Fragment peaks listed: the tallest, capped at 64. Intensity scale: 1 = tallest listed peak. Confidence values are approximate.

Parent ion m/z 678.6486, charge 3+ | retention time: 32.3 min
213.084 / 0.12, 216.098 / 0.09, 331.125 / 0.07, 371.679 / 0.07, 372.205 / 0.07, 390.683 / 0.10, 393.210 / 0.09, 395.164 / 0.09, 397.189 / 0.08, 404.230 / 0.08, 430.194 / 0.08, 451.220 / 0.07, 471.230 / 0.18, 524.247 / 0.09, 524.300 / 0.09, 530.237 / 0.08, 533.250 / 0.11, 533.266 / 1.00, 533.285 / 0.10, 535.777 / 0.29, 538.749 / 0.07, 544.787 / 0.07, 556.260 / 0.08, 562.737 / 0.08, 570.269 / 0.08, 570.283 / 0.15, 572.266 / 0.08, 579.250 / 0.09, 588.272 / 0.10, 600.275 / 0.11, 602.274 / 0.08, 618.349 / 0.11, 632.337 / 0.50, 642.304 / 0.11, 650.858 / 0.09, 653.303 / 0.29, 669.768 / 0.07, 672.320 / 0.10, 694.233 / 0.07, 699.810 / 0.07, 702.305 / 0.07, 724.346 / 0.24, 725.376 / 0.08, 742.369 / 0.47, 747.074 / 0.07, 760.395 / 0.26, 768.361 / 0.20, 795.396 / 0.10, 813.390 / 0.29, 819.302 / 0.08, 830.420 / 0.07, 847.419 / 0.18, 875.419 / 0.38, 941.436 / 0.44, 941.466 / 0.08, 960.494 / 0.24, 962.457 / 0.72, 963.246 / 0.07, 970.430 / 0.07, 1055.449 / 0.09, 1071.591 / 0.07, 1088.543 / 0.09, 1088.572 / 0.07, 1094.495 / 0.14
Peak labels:
| m/z | ion |
|---|---|
| 404.230 | y3 |
| 533.266 | y4 |
| 632.337 | y5 |
| 760.395 | y6 |
| 875.419 | y7 |
| 962.457 | y8 |
| 570.269 | b6 |
| 813.390 | b9 |
| 941.436 | b10 |
| 602.274 | y10-H2O^2 |
| 653.303 | b7-H2O |
| 724.346 | b8-H2O |
| 1055.449 | b11-NH3 |
| 216.098 | int. GGT |
| 331.125 | int. SDQ |
| 430.194 | int. SDQV |
| 600.275 | int. PGGTWT |
Sequence: APGGTWTAAQMSDQVEQTR
Match confidence: 99%
Runners-up: none
Calculated monoisotopic mass: 2032.9273 Da | Error: -1.6 ppm | Explained intensity: 48% | Cleavages seen: 9 of 18 | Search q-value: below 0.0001 | Protein match: PiuB-related membrane protein (CCNA_03616, A0A0H3CDU1) | Location: 319-337 | Taxon: Caulobacter vibrioides | Precursor neutral mass: 2032.924 Da | Residues the ladder does not order: A1-W6, T7-A9, Q17-R19

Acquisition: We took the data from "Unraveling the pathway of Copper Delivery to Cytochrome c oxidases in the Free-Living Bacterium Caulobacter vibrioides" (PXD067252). The sample was prepared from Caulobacter vibrioides NA1000. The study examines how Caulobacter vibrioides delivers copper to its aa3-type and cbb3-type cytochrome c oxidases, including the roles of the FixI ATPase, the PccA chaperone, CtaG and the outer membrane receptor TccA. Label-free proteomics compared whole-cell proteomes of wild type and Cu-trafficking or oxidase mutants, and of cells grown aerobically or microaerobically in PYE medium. The sample: strain: NA1000; material: whole cells. Protein cleavage by trypsin. Which instrument? timsTOF Pro.